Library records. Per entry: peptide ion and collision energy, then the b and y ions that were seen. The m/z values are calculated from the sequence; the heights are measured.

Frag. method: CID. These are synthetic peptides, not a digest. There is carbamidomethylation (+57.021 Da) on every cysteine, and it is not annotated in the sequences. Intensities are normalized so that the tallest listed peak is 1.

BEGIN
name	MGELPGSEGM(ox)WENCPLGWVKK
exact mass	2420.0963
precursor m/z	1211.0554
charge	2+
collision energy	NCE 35
# m/z Abund ion
431.196 0.01 b4
560.355 0.02 y4
617.377 0.05 y5
672.302 0.02 b7
708.858 0.01 y11^2
730.461 0.01 y6
801.345 0.05 b8
827.514 0.10 y7
918.924 0.04 y15^2
947.435 0.02 y16^2
987.544 0.18 y8
995.961 1.00 y17^2
1005.402 0.04 b10
1052.503 0.24 y18^2
1101.587 0.11 y9
1117.024 0.08 y19^2
1145.535 0.04 y20^2
1191.481 0.02 b11
1230.630 0.06 y10
1320.524 0.04 b12
1416.709 0.08 y11
1434.566 0.02 b13
1563.745 0.03 y12
1594.597 0.02 b14
1620.766 0.09 y13
1749.809 0.03 y14
1804.734 0.02 b16
1836.841 0.02 y15
1893.862 0.02 y16
1990.915 0.11 y17
END

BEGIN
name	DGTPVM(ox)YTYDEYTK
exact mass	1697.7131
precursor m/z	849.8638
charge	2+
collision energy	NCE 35
# m/z Abund ion
411.224 0.02 y3
540.266 0.02 y4
655.293 0.02 y5
713.316 1.00 y11^2
763.840 0.05 y12^2
780.323 0.01 b7
792.350 0.01 y13^2
818.357 0.09 y6
919.404 0.06 y7
1082.468 0.07 y8
1229.503 0.08 y9
1328.572 0.01 y10
1425.624 0.06 y11
END

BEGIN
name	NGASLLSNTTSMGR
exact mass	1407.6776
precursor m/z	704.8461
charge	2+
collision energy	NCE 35
# m/z Abund ion
232.140 0.07 y2
243.109 0.06 b3
330.141 0.04 b4
363.181 0.10 y3
427.195 0.03 y8^2
443.225 0.07 b5
450.213 0.23 y4
540.279 0.07 y10^2
551.261 0.17 y5
556.309 0.16 b6
583.795 0.03 y11^2
619.314 0.03 y12^2
643.341 0.07 b7
647.825 0.03 y13^2
652.308 0.14 y6
757.384 0.04 b8
766.351 0.29 y7
853.383 1.00 y8
858.432 0.07 b9
959.479 0.06 b10
966.467 0.59 y9
1046.511 0.04 b11
1079.551 0.22 y10
1166.583 0.28 y11
1177.552 0.06 b12
1234.573 0.02 b13
END

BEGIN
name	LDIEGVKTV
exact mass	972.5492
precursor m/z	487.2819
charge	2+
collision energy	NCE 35
# m/z Abund ion
219.134 0.33 y2
229.118 0.37 b2
342.202 0.25 b3
347.229 0.84 y3
373.226 0.49 y7^2
378.219 0.02 b7^2
428.742 0.30 b8^2
430.740 0.04 y8^2
446.297 0.15 y4
471.245 0.55 b4
503.319 1.00 y5
528.266 0.07 b5
627.335 0.70 b6
632.361 0.85 y6
745.445 0.80 y7
755.430 0.29 b7
856.477 0.40 b8
860.472 0.12 y8
END

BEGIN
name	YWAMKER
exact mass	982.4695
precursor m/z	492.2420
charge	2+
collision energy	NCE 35
# m/z Abund ion
175.119 0.03 y1
304.162 0.06 y2
317.671 0.03 y5^2
350.150 0.27 b2
410.710 0.20 y6^2
421.187 0.08 b3
432.257 0.09 y3
563.297 0.17 y4
634.334 1.00 y5
809.365 0.03 b6
820.413 0.03 y6
END